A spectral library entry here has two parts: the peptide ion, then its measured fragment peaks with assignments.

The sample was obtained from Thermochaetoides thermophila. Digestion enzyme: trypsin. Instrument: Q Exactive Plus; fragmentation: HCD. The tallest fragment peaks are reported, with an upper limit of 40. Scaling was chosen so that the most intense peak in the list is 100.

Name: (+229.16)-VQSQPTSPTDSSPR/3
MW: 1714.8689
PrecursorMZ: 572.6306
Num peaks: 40
101.071 19 immonium Q
110.071 38
136.075 15
171.113 19
173.461 28
173.471 100
175.119 19 y1
181.097 18
198.087 11
230.170 37 tag ion
248.181 18
263.664 10
268.129 18
272.172 17 y2
329.237 24 b1
376.276 17
380.185 33 y7²⁺
446.235 42 y4
457.297 51 b2
526.319 17 b3-H2O
544.328 36 b3
561.262 17 y5
561.354 25
569.325 19
603.331 19
614.868 11
644.393 28 a4
654.377 13 b4-H2O
661.331 13
662.311 27 y6
672.389 95 b4
711.730 17
712.062 26
757.905 11
759.362 66 y7
846.395 63 y8
928.488 13
947.446 19 y9
989.028 12
1044.493 36 y10
Estimated probability: 0.99

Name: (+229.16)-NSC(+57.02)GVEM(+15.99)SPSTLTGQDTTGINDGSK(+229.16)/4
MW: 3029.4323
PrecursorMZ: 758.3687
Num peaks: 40
110.071 28
136.076 13
141.102 36
167.081 12 int SP-H2O
169.097 51
173.469 44
185.092 16 int SP
213.088 15
226.119 17
230.170 100 tag ion
240.134 26
248.181 19
268.129 14
277.085 12 int EM(+15.99)
298.140 14
355.161 29
376.276 68 y1
463.308 42 y2
473.328 29
513.335 14
514.319 23
520.330 98 y3
591.277 18 b3
635.358 54 y4
648.299 46 b4
688.345 24
719.372 25 a5
731.394 13 y5-H2O
732.374 16 y5-NH3
747.366 84 b5
749.401 88 y5
788.474 12
812.471 14
876.409 79 b6
919.510 33 y7
965.438 13
1020.558 16 y8
1023.445 27 b7
1046.477 16 b8-CH4SO
1110.477 40 b8
Estimated probability: 0.99

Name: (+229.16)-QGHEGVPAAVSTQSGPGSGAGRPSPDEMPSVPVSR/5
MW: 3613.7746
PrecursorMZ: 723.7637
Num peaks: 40
169.097 19 int PA
173.466 20
175.119 12 y1
230.170 17 tag ion
240.134 37 int PAA
311.208 10
339.202 12 int VPAA
341.180 10 b4²⁺
369.690 40 b5²⁺
371.217 10 y7²⁺
405.227 32
419.225 58 b6²⁺
423.738 10
441.245 12 y4-NH3
458.273 37 y4
463.308 10
467.752 11 b7²⁺
503.270 50 b8²⁺
538.789 73 b9²⁺
552.310 11 b3
576.334 10
588.323 27 b10²⁺
622.834 16 b11-H2O²⁺
623.337 16 b11-H2O²⁺ 13C
644.374 16 y6
647.374 9
675.389 25
738.374 24 b5
741.427 63 y7
775.432 10
809.449 28 a6
837.443 100 b6
869.933 28 y17²⁺
872.471 9 y8
913.448 21 y18²⁺
941.960 32 y19²⁺
990.486 57 y20²⁺
1001.509 14 y9
1018.997 29 y21²⁺
1062.513 33 y22²⁺
Estimated probability: 0.99

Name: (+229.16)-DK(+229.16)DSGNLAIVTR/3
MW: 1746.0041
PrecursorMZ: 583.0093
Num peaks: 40
110.071 26
136.076 24
159.092 12
173.467 30
175.119 34 y1
230.170 42 tag ion
248.181 23
259.140 8 y2-NH3
301.206 7
345.196 10 b1
372.245 15
376.276 41
409.245 29 b3²⁺
463.307 14
472.767 7
518.818 10
534.344 6
535.306 12
538.292 24 b6²⁺
559.356 11 y5
568.332 7
577.337 10 prec-NH3³⁺
580.339 13
587.347 7
594.836 38 b7²⁺
602.333 8
630.355 55 b8²⁺
660.355 7
686.895 24 b9²⁺
701.916 13 y11²⁺
702.421 15 y11²⁺ 13C
759.428 6
759.930 8
786.436 11
786.938 15
794.947 38
795.447 100
807.466 8
930.537 26 y9
1432.761 9
Estimated probability: 0.99